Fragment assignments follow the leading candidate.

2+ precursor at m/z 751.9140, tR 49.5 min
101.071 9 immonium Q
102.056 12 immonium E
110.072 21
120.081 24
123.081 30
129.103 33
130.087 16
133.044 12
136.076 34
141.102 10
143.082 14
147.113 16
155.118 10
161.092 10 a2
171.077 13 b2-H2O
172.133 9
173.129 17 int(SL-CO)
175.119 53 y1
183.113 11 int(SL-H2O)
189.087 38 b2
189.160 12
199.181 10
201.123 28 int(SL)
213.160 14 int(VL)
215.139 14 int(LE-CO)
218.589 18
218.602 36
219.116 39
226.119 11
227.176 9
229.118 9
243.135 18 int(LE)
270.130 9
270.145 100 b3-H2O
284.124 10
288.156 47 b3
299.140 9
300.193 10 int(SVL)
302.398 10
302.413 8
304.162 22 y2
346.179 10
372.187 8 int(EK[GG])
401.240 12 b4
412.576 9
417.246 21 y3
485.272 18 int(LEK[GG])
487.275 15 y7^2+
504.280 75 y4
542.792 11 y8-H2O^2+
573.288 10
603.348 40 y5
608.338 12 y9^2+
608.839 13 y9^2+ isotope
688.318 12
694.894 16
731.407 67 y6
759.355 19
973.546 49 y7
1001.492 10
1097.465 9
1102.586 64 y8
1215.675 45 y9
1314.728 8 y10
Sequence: TSVLEK[GG]QVSLER (confidence 0.99)
Theoretical neutral mass: 1501.8100 Da; Mass error: +2.3 ppm; Share of listed intensity explained: 63%; Backbone bonds with an ion: 10 of 11; Protein's organism: Homo sapiens; Neutral mass: 1501.813 Da; Stretches of unproven order: T1-S2

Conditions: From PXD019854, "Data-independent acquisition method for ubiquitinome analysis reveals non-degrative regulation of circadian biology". Source species: Homo sapiens. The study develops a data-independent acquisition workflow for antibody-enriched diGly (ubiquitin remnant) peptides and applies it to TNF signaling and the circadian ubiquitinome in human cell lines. Sample details: strain: U2OS; material: cells; treatment: MG132 (proteasome inhibitor); dose: 10 µM; time: 4 h; medium: DMEM with 10% fetal bovine serum; extract: diGly (K-ε-GG) antibody enrichment; fraction: pool P1. Proteins were proteolysed with trypsin. MS/MS on Q Exactive, fragmentation by HCD.